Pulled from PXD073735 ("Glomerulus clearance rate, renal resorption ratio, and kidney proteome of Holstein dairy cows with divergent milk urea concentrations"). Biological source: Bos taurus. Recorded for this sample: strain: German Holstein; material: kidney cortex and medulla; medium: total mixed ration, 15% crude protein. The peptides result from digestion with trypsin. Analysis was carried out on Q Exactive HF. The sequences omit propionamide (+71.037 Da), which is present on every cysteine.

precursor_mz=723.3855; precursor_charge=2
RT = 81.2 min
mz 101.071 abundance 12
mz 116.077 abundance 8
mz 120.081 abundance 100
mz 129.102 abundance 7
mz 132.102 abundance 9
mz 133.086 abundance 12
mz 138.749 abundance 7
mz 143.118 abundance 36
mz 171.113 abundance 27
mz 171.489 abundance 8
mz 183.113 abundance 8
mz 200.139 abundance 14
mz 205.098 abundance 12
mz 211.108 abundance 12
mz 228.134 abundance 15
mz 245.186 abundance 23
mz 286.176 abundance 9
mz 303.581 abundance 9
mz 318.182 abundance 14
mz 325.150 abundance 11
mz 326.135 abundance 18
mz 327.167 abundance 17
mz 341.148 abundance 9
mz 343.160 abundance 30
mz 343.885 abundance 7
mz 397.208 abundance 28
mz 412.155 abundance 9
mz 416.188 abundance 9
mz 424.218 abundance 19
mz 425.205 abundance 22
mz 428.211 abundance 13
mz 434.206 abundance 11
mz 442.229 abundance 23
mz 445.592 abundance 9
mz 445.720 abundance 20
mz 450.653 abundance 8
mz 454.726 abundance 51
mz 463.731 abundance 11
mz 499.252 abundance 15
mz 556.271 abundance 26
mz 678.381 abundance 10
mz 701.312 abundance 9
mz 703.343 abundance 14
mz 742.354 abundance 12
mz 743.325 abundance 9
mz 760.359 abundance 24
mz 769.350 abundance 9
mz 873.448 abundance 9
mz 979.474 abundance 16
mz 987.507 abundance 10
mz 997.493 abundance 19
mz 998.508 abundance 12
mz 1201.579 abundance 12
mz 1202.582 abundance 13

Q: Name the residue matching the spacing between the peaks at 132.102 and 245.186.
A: They sit 113.084 apart, and that matches leucine or isoleucine (L/I) (residue mass 113.084).

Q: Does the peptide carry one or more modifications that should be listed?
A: No.

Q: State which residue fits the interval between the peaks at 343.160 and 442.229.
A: The distance between the peaks is 99.069, which fits the residue mass of valine (V), 99.068.

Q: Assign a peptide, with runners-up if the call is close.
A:
1) QVDVPTQTGAFGIL [99%]

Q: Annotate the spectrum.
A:
132.102  y1
245.186  y2
678.381  y7
228.134  b2
343.160  b3
442.229  b4
997.493  b10
1201.579  b12
987.507  y10-NH3
211.108  b2-NH3
325.150  b3-H2O
326.135  b3-NH3
424.218  b4-H2O
425.205  b4-NH3
979.474  b10-H2O
101.071  a1
200.139  a2
143.118  internal-GI-CO
171.113  internal-GI
205.098  internal-FG
318.182  internal-FGI
327.167  internal-PTQ
428.211  internal-PTQT
556.271  internal-PTQTGA
120.081  imm. F
1202.582  b12+i

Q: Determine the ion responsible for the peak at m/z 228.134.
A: m/z 228.134 is labelled b2, which refers to the first 2 residues (QV), charge 1+.

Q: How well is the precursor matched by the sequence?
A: Calculation gives m/z 723.3854, hence an error of +0.2 ppm.

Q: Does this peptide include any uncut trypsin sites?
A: The peptide contains none.